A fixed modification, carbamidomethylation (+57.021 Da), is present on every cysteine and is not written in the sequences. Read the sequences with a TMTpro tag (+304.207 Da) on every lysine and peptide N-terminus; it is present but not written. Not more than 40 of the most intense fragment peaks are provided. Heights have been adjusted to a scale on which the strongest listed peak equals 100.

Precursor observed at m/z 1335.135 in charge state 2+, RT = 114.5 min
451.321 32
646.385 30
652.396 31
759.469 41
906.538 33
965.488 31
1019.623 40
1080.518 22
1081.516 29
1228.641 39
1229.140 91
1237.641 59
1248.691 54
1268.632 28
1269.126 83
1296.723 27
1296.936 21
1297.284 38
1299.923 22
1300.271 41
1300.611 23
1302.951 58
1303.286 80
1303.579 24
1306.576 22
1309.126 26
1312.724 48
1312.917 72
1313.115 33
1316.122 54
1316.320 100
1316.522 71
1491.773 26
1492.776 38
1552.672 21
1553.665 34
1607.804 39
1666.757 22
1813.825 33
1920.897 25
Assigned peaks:
451.321: y1 +K
652.396: y3 +NS
646.385: b3 +NLN
759.469: b4 +I
906.538: b5 +F
1019.623: b6 +I
1248.691: b8 +ND
1491.773: b10 +QD
965.488: y6-H3PO4
1080.518: y7-H3PO4
1552.672: y11-H3PO4
1081.516: y7-H3PO4 isotope
1492.776: b10 isotope
1553.665: y11-H3PO4 isotope
Sequences that fit: {"NLNIFINDQDDES(+79.97)DNSK": 0.90, "NLNIFINDQDDESDNS(+79.97)K": 0.05}
The fragments leave the site open.
Mods: phosphorylation on S13; Molecular formula: C97[13C]14H176N25[15N]4O44P; Monoisotopic mass: 2668.2515 Da; Explained intensity: 28%; Bonds covered: 8 of 16; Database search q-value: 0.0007; Protein: Pre-mRNA-processing ATP-dependent RNA helicase PRP5, putative (PF3D7_0508700, Q8I416); Residues: 402-418; Neutral mass: 2668.255 Da

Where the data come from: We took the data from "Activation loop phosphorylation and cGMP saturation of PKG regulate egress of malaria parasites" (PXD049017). organism=Plasmodium falciparum 3D7. Sample conditions: strain: 3D7; material: schizonts; treatment: compound 2 for 2 h then washout for 15 min; extract: phosphopeptides (SMOAC TiO2 and Fe-NTA), high pH reversed-phase fraction; tmt mix: PKG-GFP control, pkg T695A and pkg T695E lines (rapamycin treated), 3 biological x 2 technical replicates; fraction: 4. The digestion used trypsin. Mass spectrometer: Orbitrap Eclipse. Fragmentation method: CID.